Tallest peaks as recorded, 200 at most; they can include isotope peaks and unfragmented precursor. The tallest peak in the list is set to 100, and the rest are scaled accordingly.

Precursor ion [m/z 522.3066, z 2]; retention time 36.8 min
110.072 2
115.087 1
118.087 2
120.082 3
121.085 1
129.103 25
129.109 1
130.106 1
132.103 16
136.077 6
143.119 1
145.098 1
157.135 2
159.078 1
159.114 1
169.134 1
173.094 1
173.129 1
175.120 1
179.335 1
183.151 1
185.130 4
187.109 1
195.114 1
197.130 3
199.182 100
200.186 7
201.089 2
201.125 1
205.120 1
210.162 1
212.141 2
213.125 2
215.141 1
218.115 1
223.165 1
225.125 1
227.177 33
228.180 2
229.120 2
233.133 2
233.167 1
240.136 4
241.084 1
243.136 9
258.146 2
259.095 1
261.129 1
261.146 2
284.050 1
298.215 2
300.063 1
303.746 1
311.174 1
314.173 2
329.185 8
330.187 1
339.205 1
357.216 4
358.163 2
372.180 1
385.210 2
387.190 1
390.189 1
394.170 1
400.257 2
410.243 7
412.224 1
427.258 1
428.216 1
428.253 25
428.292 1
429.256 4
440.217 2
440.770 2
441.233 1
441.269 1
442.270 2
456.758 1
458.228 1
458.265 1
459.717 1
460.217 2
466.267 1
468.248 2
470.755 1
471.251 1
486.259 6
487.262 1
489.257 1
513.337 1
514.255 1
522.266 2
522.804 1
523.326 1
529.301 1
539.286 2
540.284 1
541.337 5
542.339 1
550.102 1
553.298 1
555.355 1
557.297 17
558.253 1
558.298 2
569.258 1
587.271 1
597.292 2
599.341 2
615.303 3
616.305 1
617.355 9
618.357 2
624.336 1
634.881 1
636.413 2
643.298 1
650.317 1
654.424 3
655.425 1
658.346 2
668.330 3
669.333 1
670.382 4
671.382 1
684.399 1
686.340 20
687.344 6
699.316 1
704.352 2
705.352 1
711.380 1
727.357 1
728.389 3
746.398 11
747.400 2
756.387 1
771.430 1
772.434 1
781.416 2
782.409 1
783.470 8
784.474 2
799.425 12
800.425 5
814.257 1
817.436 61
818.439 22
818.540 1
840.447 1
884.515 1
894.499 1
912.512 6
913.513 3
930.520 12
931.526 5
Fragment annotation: 199.18 a(2); 817.44 y(7); 227.18 b(2); 428.25 AEKV internal; 818.44 y(7) iso1; 132.10 y(1); 930.52 y(8); 799.43 y(7)-18; 746.40 y(6); 617.36 y(5); 243.14 y(2)-18; 329.19 AEK internal; 783.47 b(7); 200.19 a(2) iso1; 912.51 b(8); 486.26 EKVE internal; 931.53 y(8) iso1; 800.43 y(7)-18 iso1; 240.14 EK-18 internal; 357.22 EKV internal; 429.26 AEKV internal iso1; 185.13 LA internal; 728.39 y(6)-18; 913.51 b(8) iso1; 654.42 b(6); 442.27 LAEK internal; 258.15 EK internal; 228.18 b(2) iso1; 261.15 y(2); 784.47 b(7) iso1; 298.22 b(3); 747.40 y(6) iso1; 157.14 LA-28 internal; 618.36 y(5) iso1; 229.12 VE internal; 599.34 y(5)-18; 358.16 VEE internal; 636.41 b(6)-18; 314.17 LAE internal; 201.09 AE internal; 427.26 b(4); 330.19 AEK internal iso1; 372.18 y(3)-18; 201.13 VE-28 internal; 311.17 AEK-18 internal; 487.26 EKVE internal iso1; 471.25 y(4)-18; 339.21 EKV-18 internal; 489.26 y(4); 655.43 b(6) iso1; 555.36 b(5); 456.76 b(8)^2; 241.08 EE-18 internal; 173.09 AE-28 internal; 390.19 y(3); 259.10 EE internal; 884.52 a(8); 894.50 b(8)-18
Best hit: LLAEKVEEI (confidence 0.99)
Modifications: none; Calculated monoisotopic mass: 1042.5910 Da; Precursor mass error: +7.3 ppm; Matched intensity: 69%; Source protein: Ubiquitin conjugation factor E4 B (UBE4B, O95155); Species: Homo sapiens

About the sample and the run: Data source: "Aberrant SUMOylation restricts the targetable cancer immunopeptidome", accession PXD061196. The origin of the sample is Homo sapiens. Conditions of this sample: strain: Karpas-1106P; material: cells (cell line); health: primary mediastinal large B-cell lymphoma; extract: HLA class-I bound peptides (W6/32 immunopurification). The samples were not digested with a protease. How were the spectra acquired? On Q Exactive, using HCD.